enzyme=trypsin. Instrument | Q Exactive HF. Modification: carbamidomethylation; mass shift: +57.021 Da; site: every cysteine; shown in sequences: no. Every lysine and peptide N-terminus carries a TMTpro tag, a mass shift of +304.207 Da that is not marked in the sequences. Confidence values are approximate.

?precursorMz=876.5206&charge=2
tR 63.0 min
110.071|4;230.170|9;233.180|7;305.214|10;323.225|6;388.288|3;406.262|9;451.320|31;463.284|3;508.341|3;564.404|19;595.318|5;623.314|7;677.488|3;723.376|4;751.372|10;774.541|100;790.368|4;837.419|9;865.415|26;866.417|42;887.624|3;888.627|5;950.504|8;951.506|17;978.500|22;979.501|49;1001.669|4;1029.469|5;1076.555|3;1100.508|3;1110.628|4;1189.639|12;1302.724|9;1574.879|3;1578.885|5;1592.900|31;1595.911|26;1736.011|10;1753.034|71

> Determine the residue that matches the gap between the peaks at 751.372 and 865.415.
The residue matching the gap of 114.043 is asparagine (N), residue mass 114.043.

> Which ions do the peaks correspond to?
451.320 is y1, 564.404 is y2, 677.488 is y3, 774.541 is y4, 887.624 is y5, 1001.669 is y6, 406.262 is b1, 463.284 is b2, 623.314 is b3, 751.372 is b4, 865.415 is b5, 978.500 is b6, 595.318 is a3, 723.376 is a4, 837.419 is a5, 950.504 is a6, 305.214 is tag ion

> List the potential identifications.
TGCQNIPIIK [very strong]

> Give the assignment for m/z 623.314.
At m/z 623.314 the ion is b3, which denotes the first 3 residues (TGC), charge 1+.